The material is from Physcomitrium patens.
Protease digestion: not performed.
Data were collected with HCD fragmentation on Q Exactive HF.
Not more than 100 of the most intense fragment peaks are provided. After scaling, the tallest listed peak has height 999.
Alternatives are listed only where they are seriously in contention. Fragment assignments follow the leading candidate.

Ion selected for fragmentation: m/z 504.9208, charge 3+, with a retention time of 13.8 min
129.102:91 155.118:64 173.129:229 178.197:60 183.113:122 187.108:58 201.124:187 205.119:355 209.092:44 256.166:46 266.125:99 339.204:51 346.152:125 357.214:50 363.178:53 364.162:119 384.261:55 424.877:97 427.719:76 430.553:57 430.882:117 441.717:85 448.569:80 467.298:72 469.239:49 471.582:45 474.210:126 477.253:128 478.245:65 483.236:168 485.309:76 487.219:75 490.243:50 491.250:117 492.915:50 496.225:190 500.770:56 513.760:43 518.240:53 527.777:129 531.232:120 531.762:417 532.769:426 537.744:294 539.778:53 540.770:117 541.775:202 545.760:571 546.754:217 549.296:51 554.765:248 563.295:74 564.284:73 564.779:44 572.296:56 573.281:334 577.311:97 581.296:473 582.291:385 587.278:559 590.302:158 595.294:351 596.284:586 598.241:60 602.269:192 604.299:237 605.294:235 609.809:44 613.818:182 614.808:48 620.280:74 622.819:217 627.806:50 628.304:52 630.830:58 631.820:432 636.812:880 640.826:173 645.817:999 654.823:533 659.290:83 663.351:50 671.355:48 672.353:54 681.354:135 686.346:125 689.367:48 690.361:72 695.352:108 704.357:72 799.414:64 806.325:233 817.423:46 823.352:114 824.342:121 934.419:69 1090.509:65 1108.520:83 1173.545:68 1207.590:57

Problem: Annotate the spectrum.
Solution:
205.119 → y(2)
364.162 → b(3)
620.280 → b(6)
824.342 → b(8)
1108.520 → b(11)
554.765 → b(11)^2
1207.590 → b(12)
604.299 → b(12)^2
654.823 → b(13)^2
704.357 → b(14)^2
187.108 → y(2)-18
209.092 → b(2)-18
346.152 → b(3)-18
474.210 → b(4)-18
531.232 → b(5)-18
602.269 → b(6)-18
659.290 → b(7)-18
806.325 → b(8)-18
934.419 → b(9)-18
496.225 → b(10)-18^2
1090.509 → b(11)-18
545.760 → b(11)-18^2
595.294 → b(12)-18^2
645.817 → b(13)-18^2
695.352 → b(14)-18^2
256.166 → internal GVV
357.214 → internal GVVT
363.178 → internal PHQ
384.261 → internal KGVV

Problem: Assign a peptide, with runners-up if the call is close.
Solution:
1. EPHQGAGM[+15.9949]KGVVTVS [99%]